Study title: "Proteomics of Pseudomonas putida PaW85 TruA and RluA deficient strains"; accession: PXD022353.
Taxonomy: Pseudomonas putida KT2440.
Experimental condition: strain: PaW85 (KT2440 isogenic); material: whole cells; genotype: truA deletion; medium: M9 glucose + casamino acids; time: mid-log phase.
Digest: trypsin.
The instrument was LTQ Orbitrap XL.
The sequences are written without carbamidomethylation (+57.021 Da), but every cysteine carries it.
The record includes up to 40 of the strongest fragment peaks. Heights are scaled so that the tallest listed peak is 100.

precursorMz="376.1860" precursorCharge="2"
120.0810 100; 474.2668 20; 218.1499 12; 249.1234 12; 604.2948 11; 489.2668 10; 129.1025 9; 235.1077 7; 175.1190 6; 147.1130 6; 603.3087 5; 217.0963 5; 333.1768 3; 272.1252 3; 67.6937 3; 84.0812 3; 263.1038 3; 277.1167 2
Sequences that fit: {"FDGVDAK": "confident"}
Precursor error: +3.5 ppm
Intensity explained: 76%
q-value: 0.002
Measured neutral mass: 750.357 Da
Assigned peaks:
* 84.0812 = Imm-K-NH3
* 120.0810 = Imm-F
* 129.1025 = y1-H2O
* 147.1130 = y1
* 218.1499 = y2
* 235.1077 = a2
* 263.1038 = b2
* 272.1252 = DGV internal
* 333.1768 = y3
* 489.2668 = y5
* 604.2948 = y6